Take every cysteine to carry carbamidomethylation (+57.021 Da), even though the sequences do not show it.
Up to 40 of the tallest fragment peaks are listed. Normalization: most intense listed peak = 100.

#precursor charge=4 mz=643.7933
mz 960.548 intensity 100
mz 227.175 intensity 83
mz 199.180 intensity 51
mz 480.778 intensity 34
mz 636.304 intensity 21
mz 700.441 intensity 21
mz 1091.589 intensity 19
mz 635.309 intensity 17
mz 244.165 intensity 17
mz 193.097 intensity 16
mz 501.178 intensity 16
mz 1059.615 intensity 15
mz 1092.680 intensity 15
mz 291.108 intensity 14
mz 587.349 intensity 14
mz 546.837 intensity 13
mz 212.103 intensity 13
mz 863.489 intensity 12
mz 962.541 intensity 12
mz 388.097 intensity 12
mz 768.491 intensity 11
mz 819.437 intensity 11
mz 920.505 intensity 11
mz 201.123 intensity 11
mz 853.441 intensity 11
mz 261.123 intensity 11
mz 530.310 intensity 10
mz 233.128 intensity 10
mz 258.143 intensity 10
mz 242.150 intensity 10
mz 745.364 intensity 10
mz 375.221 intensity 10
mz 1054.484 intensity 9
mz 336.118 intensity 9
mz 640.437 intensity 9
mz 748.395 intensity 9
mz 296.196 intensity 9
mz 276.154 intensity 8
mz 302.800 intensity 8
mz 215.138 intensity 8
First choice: ILQSSSEVGYDAMLGDFVNM(+15.99)VEK + an aluminium ion in place of three protons (+23.958 Da) (site open)
Posterior probability: 40%
Precursor neutral mass: 2571.144 Da
Annotation:
| m/z | ion |
|---|---|
| 276.154 | y2 |
| 375.221 | y3 |
| 636.304 | y5 |
| 227.175 | b2 |
| 745.364 | b7 |
| 258.143 | y2-H2O |
| 199.180 | a2 |
| 336.118 | internal-GYD |

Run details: The sample is from Mus musculus. Conditions of this sample: strain: C57BL/6; material: jejunum enterocytes. Peptides were generated by digestion with trypsin. Fragmented by HCD.